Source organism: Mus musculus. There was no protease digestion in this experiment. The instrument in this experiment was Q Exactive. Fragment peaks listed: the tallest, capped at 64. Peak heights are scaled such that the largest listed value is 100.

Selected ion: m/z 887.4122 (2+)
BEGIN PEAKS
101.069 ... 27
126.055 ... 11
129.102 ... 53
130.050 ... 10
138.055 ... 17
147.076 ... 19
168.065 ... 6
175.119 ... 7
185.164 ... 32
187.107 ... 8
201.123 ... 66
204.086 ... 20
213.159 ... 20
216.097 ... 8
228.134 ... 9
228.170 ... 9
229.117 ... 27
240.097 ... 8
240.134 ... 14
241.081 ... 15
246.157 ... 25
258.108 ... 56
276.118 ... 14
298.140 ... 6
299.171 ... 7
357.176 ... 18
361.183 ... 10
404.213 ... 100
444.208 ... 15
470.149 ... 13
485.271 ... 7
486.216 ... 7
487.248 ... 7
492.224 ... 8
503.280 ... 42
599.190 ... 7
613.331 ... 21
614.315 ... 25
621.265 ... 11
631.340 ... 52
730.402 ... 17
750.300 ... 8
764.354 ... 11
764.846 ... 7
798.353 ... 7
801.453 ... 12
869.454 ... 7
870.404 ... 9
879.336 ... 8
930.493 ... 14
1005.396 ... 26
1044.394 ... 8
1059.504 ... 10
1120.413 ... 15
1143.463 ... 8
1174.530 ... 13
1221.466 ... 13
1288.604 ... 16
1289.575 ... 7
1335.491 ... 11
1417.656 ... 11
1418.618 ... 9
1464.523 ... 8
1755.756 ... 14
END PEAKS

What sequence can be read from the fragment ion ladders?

The precursor sits at m/z 887.4122 with charge 2+, so the neutral mass is 1772.810 Da.

The y series is read from the C-terminus and starts from water plus a proton (19.018):
y1 147.076: +128.058 = Q
y2 276.118: +129.042 = E
y3 404.213: +128.095 = K
y4 503.280: +99.067 = V
y5 631.340: +128.060 = Q
y6 730.402: +99.062 = V
y7 801.453: +71.051 = A
y8 930.493: +129.040 = E
y 1288.604: +358.111 = a stretch of undetermined residues
y 1417.656: +129.052 = E
Remainder from the last y ion to MH+: 356.16 = a stretch of undetermined residues

b series read N-terminus first; origin at a proton (1.007):
b2 229.117: +228.110 = a gap consistent with D + L/I, or E + V, or M + P
b3 357.176: +128.059 = Q
b4 486.216: +129.040 = E
b 1044.394: +558.178 = a stretch of undetermined residues
b 1143.463: +99.069 = V

These steps get as far as (228.110 Da)QE(358.111 Da)EAVQVKEQ, leaving the gaps open.

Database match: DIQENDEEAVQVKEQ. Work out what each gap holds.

DI weighs 228.111, for the gap of 228.110.
NDE weighs 358.112, for the gap of 358.111.
Whole peptide: calculated 1772.806 Da, measured 1772.810.

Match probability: 99%
Assignments:
101.069,immonium Q
130.050,y1-NH3
147.076,y1
201.123,a2
228.134,internal VQ
228.170,internal VK
229.117,b2
258.108,y2-H2O
276.118,y2
299.171,internal AVQ
357.176,b3
404.213,y3
485.271,y4-H2O
486.216,b4
503.280,y4
613.331,y5-H2O
614.315,y5-NH3
631.340,y5
730.402,y6
764.354,y13-H2O^2+
764.846,y13-NH3^2+
801.453,y7
930.493,y8
1044.394,b9
1143.463,b10
1288.604,y11
1417.656,y12